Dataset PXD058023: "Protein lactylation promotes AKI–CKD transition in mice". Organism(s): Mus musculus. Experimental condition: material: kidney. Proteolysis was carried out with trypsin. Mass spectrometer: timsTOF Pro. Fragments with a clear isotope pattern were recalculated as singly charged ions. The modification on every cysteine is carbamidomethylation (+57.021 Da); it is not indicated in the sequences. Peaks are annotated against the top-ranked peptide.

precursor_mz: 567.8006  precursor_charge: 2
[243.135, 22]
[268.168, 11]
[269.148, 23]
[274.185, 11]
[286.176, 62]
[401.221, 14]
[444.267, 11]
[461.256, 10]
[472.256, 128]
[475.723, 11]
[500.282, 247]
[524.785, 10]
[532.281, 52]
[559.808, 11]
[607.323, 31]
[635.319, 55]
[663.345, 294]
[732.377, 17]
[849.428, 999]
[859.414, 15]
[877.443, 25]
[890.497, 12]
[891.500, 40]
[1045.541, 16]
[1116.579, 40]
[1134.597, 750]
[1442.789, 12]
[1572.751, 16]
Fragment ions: {"849.428": "y6", "1134.597": "precursor", "663.345": "y5", "500.282": "y4", "472.256": "b3", "286.176": "b2", "635.319": "b4", "532.281": "y7^2", "607.323": "a4", "269.148": "b2-NH3", "732.377": "b5", "1045.541": "y7-H2O", "401.221": "K(hib)W internal", "274.185": "y2", "268.168": "b2-H2O"}
Best candidate: AK(hib)WYPEVR
Conf.: probable, 90%
Lower-ranked matches: none in contention
Chemical formula: C54H79N13O14
Calculated monoisotopic mass: 1133.5869 Da
Precursor mass error: -0.3 ppm
Backbone bonds with an ion: 6 of 7
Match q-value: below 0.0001